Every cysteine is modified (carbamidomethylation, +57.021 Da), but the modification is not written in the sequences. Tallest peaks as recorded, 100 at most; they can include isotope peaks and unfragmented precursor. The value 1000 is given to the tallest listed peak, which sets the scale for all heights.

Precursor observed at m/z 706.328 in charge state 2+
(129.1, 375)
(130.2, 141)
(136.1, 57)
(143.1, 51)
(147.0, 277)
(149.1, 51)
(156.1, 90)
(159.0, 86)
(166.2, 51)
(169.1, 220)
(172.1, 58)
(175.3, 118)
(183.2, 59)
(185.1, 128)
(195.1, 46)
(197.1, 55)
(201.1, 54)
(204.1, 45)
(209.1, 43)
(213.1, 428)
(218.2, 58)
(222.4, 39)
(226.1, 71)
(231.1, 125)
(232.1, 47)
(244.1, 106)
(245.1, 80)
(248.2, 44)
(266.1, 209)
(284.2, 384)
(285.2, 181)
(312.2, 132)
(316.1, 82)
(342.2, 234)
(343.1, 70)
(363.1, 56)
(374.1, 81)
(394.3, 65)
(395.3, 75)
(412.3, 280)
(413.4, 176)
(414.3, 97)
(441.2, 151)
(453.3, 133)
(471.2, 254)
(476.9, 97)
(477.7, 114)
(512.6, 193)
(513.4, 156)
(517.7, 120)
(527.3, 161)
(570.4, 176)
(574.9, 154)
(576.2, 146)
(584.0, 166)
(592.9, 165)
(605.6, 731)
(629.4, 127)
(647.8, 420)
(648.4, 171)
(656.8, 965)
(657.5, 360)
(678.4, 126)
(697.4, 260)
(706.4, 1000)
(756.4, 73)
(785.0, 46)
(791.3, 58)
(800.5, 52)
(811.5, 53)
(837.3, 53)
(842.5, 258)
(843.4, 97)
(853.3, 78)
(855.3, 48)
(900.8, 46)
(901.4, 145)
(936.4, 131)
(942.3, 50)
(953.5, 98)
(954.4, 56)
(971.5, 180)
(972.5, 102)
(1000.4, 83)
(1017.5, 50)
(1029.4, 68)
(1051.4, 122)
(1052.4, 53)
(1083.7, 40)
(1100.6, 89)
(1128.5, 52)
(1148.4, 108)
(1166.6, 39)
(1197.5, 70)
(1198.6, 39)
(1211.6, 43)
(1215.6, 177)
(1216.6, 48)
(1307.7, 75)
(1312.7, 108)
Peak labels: y1 (147.0); y3 (412.3); y4 (527.3); y6 (842.5); y7 (971.5); y8 (1100.6); y9 (1215.6); y10 (1312.7); y10(2+) (656.8); b2 (197.1); b3 (312.2); b4 (441.2); b5 (570.4); b6 (756.4); b8 (1000.4); b9 (1128.5); y1-H2O (129.1); y2-H2O (266.1); y3-H2O (394.3); y3-NH3 (395.3); y7-H2O (953.5); y9-H2O (1197.5); y2 or a3 (284.2); prec-H2O(2+) (697.4); y6 M+1 (843.4); y7-H2O M+1 (954.4); y7 M+1 (972.5); y9 M+1 (1216.6)
Peptide call: VPDEEWEDKHK [0.99]
Elemental formula: C62H90N16O22
Calculated mass: 1410.6416 Da
Share of listed intensity explained: 35%
Backbone bonds with an ion: 10 of 10
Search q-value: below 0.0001
From protein: DNA polymerase III subunit alpha (dnaE1, I7FDH2)
Taxon: Mycolicibacterium smegmatis
Observed mass: 1410.641 Da

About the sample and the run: Biological source: Mycolicibacterium smegmatis. Sample conditions: material: whole cells; medium: Middlebrook 7H9; time: mid-exponential phase (OD600 0.8); genotype: nagA deletion mutant. Enzyme used for proteolysis: trypsin. Run on Orbitrap Fusion. Fragment masses are of low resolution, good to about 0.5 m/z.